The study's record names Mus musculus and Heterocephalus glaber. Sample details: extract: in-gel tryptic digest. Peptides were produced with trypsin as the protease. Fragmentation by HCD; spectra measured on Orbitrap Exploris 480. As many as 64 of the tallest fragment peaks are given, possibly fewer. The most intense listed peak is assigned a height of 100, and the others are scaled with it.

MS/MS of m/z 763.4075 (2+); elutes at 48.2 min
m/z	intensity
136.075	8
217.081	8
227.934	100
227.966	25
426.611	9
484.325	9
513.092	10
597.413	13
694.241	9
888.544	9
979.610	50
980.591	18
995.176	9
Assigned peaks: 484.33 [y4], 597.41 [y5], 979.61 [y8], 217.08 [b2]
Peptide candidates:
- TDDSQPWVLPIVR, fairly confident, 90%
PTMs: none
Intensity explained: 29%
Bond coverage: 4 of 12
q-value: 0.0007
Source protein: Aspartate aminotransferase (GOT1, G5C4U7)
Taxon: Heterocephalus glaber